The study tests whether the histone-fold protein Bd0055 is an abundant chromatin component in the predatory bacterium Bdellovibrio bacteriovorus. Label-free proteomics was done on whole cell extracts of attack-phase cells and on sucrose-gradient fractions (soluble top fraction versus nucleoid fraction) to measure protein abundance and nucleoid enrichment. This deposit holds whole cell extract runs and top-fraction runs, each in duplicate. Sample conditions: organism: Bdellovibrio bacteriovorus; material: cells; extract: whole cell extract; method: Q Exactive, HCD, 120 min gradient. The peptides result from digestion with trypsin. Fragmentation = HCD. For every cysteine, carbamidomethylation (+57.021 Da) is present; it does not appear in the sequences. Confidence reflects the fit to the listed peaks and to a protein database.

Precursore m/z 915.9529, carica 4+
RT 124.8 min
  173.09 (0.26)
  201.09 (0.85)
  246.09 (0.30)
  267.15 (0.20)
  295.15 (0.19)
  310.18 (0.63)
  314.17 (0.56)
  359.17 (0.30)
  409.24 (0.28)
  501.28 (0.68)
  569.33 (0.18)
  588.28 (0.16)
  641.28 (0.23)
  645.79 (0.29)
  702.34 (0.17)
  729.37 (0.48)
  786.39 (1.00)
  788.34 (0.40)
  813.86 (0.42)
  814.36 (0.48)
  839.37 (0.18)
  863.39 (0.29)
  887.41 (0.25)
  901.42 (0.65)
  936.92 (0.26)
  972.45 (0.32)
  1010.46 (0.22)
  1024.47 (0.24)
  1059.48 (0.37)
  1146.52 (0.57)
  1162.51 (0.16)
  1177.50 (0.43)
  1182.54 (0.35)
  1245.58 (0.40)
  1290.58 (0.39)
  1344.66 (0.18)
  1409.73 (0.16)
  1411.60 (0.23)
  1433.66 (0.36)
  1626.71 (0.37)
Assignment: EAILAAVKPQESQYLFFVSQNDGTHVFSEDYK
Probability correct: 90%
Modifications: none; Matched intensity: 48%; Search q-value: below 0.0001; Protein match: Endolytic murein transglycosylase (mltG, Q6MRF5); Protein positions: 295-326; Order not shown by the fragments: E1-A2, L4-A6, V7-L15, S19-Q20, N21-D22, G23-T24, S28-D30, Y31-K32
Fragment annotation: 173.09 (a2+) | 201.09 (b2+) | 267.15 (FF-CO internal) | 295.15 (FF internal) | 310.18 (y2+) | 314.17 (b3+) | 409.24 (b4-H2O+) | 569.33 (b6+) | 641.28 (y5+) | 788.34 (y6+) | 813.86 (y14++) | 814.36 (y14++ isotope) | 863.39 (y15++) | 887.41 (y7+) | 936.92 (y16++) | 1010.46 (y17++) | 1024.47 (y8+) | 1182.54 (y10+) | 1411.60 (y12+) | 1626.71 (y14+)